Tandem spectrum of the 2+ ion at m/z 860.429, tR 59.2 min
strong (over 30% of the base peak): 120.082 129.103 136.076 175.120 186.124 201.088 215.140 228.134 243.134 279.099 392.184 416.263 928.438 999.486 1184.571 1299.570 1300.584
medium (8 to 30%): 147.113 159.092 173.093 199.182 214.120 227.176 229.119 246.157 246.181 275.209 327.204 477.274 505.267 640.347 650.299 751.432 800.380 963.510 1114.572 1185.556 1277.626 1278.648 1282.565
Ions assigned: 120.082 immonium F, 129.103 y1-H2O, 136.076 immonium Y, 147.113 y1, 173.093 a2, 201.088 b2, 275.209 y2, 505.267 y8-H2O++, 751.432 y6, 1114.572 y9, 1277.626 y10
Top hit: EAIEYSFEFLTDKK [highly likely, 90%]
Modified residues: none
Formula: C80H118N16O26
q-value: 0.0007
Measured neutral mass: 1718.843 Da

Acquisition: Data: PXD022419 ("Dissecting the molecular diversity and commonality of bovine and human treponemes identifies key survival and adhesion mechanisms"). Experimental condition: material: cell pellet. Proteins were proteolysed with trypsin. Instrument = Q Exactive.